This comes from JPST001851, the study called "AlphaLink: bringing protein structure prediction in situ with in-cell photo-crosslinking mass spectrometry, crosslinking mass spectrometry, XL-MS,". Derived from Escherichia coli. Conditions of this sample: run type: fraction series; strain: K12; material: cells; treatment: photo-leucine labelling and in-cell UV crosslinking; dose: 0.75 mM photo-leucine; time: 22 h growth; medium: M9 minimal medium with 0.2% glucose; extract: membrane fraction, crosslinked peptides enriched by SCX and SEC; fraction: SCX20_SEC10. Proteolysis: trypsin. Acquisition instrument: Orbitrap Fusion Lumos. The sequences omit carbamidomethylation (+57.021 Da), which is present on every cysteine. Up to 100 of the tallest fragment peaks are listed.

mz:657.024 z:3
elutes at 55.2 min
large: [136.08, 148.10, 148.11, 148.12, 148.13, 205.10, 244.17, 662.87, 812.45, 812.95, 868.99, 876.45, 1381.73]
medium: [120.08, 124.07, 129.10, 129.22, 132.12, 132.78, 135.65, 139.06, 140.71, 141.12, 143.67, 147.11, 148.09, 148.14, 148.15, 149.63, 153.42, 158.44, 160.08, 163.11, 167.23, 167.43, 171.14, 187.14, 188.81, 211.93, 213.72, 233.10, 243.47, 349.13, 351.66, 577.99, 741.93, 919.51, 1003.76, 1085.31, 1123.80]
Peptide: MTIGEIIAEPLRTYHPK
P(correct): 90%
Modifications: none; Chemical formula: C89H145N23O25S; Theoretical neutral mass: 1968.0503 Da; Bonds covered: 6 of 16; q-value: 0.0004; Protein match: Oligopeptide transport ATP-binding protein OppF (oppF, P77737); Taxon: Escherichia coli; Precursor neutral mass: 1968.050 Da
Peak annotations: 147.11 y(1); 244.17 y(2); 812.45 y(14)(2+); 868.99 y(15)(2+); 919.51 y(16)(2+); 233.10 b(2); 662.87 b(12)(2+); 129.10 y(1)-H2O; 205.10 a(2); 136.08 Imm-Y; 812.95 y(14)(2+) 13C